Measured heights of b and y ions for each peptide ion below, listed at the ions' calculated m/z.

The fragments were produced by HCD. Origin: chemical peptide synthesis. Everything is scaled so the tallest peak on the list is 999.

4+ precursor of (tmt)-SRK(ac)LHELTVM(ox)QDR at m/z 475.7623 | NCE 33
175.119 210 y1
215.141 30 b3^3
283.124 70 y4^2
290.146 70 y2
298.522 90 b5^3
332.658 70 y5^2
341.536 220 b6^3
378.750 30 b4^2
379.231 170 b7^3
412.914 120 b8^3
418.204 300 y3
445.936 50 b9^3
447.280 599 b5^2
511.801 999 b6^2
565.240 509 y4
568.343 470 b7^2
618.867 430 b8^2
664.308 150 y5
668.401 70 b9^2
765.356 110 y6

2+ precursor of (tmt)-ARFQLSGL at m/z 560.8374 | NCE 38
132.102 690 y1
189.123 926 y2
276.155 400 y3
301.207 109 b1
366.721 999 b4^2
389.239 109 y4
423.263 472 b5^2
457.308 164 b2
466.779 890 b6^2
495.290 726 b7^2
517.298 36 y5
604.377 672 b3
664.366 18 y6
732.435 272 b4
820.468 54 y7
845.519 145 b5
932.552 91 b6
989.573 91 b7

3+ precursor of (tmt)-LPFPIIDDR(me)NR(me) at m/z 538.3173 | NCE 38
189.135 210 y1
237.151 430 y3^2
294.664 999 y4^2
303.178 80 y2
343.254 509 b1
408.720 30 y6^2
440.307 40 b2
473.294 50 y3
513.788 240 y8^2
587.375 599 b3
635.849 719 y10^2
703.348 20 y5
712.909 50 b10^2
797.512 100 b5
1025.623 90 b7
1140.650 20 b8

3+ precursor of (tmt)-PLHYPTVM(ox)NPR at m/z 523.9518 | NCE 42
175.119 40 y1
272.172 110 y2
289.187 180 b3^2
327.223 30 b1
370.718 20 b4^2
386.215 40 y3
415.713 30 y7^2
440.307 999 b2
533.250 40 y4
577.366 340 b3
632.318 40 y5
733.366 50 y6
740.429 30 b4
830.419 50 y7

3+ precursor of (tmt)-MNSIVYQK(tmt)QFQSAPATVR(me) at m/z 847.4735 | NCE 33
189.135 999 y1
361.211 320 b1
475.254 200 b2
557.341 539 y5
562.286 250 b3
628.378 150 y6
675.370 280 b4
711.913 400 b8^2
715.410 370 y7
738.430 170 y11^2
774.438 450 b5
775.942 480 b9^2
802.460 160 y12^2
843.468 290 y8
849.476 370 b10^2
883.991 260 y13^2
913.505 290 b11^2
933.525 340 y14^2
937.501 270 b6
957.021 210 b12^2
990.537 450 y9
992.540 579 b13^2
1033.583 519 y16^2
1076.585 200 b15^2
1090.605 390 y17^2
1118.595 310 y10

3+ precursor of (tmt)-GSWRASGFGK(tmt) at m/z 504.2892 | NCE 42
287.192 140 b1
290.686 40 y3^2
358.706 230 b4^2
374.224 420 b2
376.276 260 y1
394.224 40 b5^2
433.297 999 y2
437.740 40 b6^2
466.251 50 b7^2
476.282 30 y7^2
539.785 20 b8^2
560.303 280 b3
568.296 90 b9^2
569.322 70 y8^2
580.366 280 y3
612.838 50 y9^2
637.387 360 y4
724.419 300 y5
795.456 240 y6
874.473 20 b6
1078.563 20 b8
1135.585 20 b9

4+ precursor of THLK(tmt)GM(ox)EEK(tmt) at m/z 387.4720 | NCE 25
188.642 10 y1^2
239.114 170 b2
305.176 40 b6^3
348.190 50 b7^3
352.198 60 b3
355.232 150 b4^2
376.276 999 y1
383.742 350 b5^2
391.202 10 y4^2
457.260 470 b6^2
505.318 260 y2
521.781 400 b7^2
598.341 100 y6^2
634.361 70 y3

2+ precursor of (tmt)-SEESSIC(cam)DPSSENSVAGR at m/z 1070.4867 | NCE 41
175.119 160 y1
232.140 60 y2
303.178 70 y3
317.202 180 b1
402.246 60 y4
446.245 240 b2
489.278 80 y5
575.287 260 b3
603.321 160 y6
662.319 170 b4
732.363 50 y7
749.352 290 b5
819.396 50 y8
862.436 110 b6
906.428 20 y9
1003.480 999 y10
1022.466 50 b7
1137.493 280 b8

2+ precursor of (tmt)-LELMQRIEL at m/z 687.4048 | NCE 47
132.102 50 y1
261.145 30 y2
343.254 320 b1
472.297 999 b2
500.794 100 b6^2
530.330 60 y4
585.381 909 b3
716.421 420 b4
789.429 180 y6
844.480 150 b5
902.513 120 y7
1031.555 90 y8

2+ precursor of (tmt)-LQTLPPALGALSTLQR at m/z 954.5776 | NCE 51
175.119 290 y1
303.178 50 y2
343.254 889 b1
416.262 70 y3
471.313 999 b2
517.309 30 y4
572.361 390 b3
604.341 30 y5
685.445 240 b4
717.425 20 y6
788.462 10 y7
845.484 30 y8
950.587 20 b7
958.568 20 y9
1029.605 20 y10
1126.658 20 y11
1223.711 30 y12

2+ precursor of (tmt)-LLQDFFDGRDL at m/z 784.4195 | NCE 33
132.102 20 y1
247.129 50 y2
343.254 410 b1
403.230 10 y3
456.338 200 b2
460.251 999 y4
575.278 30 y5
584.397 110 b3
661.359 190 b9^2
699.424 579 b4
718.872 320 b10^2
722.347 20 y6
846.492 150 b5
869.415 440 y7
984.442 60 y8
993.561 80 b6
1108.588 549 b7
1112.501 110 y9
1165.609 40 b8
1225.585 170 y10

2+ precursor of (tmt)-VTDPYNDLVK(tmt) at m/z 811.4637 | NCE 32
329.239 210 b1
376.276 300 y1
430.286 90 b2
475.344 110 y2
539.311 10 y7^2
545.313 999 b3
588.428 250 y3
642.366 20 b4
703.455 50 y4
805.429 30 b5
817.498 50 y5
919.472 30 b6
980.561 20 y6
1034.499 150 b7
1077.614 549 y7
1147.583 50 b8
1192.641 40 y8
1246.652 50 b9
1293.689 90 y9

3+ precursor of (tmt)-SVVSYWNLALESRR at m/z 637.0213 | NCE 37
175.119 999 y1
209.630 333 y3^2
317.202 133 b1
366.212 133 y6^2
416.271 200 b2
418.252 133 y3
422.754 67 y7^2
479.775 67 y8^2
515.339 333 b3
547.295 133 y4
572.815 67 y9^2
602.371 666 b4
660.379 200 y5
697.862 67 y11^2
731.416 266 y6
765.434 999 b5
796.931 67 y13^2
844.500 266 y7
867.972 400 b13^2
951.514 266 b6
958.543 133 y8
1065.557 400 b7